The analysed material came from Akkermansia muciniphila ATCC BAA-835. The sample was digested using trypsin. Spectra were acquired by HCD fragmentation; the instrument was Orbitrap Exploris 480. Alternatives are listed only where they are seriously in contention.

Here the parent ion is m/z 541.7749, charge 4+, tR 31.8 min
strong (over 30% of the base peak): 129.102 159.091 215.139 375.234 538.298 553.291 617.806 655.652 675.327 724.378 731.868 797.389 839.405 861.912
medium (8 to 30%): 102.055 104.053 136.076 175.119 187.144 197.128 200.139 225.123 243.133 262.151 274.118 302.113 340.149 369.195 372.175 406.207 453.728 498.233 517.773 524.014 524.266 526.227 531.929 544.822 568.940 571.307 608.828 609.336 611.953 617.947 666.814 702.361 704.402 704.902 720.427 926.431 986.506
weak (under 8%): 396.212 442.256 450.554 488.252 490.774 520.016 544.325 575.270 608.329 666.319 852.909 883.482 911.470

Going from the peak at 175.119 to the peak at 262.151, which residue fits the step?
The residue mass of serine (S) is 87.032, which matches the gap of 87.032.

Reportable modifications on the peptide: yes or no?
No reportable modification.

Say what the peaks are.
y1 +R at 175.119, y2 +S at 262.151, y3 +I at 375.234, y6²⁺ +RME at 396.212, y7²⁺ +D at 453.728, y8²⁺ +K at 517.773, y9²⁺ +A at 553.291, y9³⁺ at 369.195, y10²⁺ +E at 617.806, y11²⁺ +D at 675.327, y11³⁺ at 450.554, y12²⁺ +L at 731.868, y12³⁺ at 488.252, y13²⁺ +M at 797.389, y13³⁺ at 531.929, y14²⁺ +E at 861.912, y15²⁺ +E at 926.431, y16³⁺ +L at 655.652, y17⁴⁺ +K at 524.014, b2 +AK at 200.139, b5 +LEE at 571.307, y11-H2O²⁺ at 666.319, y11-NH3²⁺ at 666.814, y14-H2O²⁺ at 852.909, int(LE-CO) at 215.139, int(LE-H2O) at 225.123, int(LE) at 243.133, int(LEE) at 372.175, E immonium at 102.055, M immonium at 104.053, y17⁴⁺ M+1 at 524.266

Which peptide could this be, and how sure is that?
  AKLEEMLDEAKDRMEISR (prob. 99%)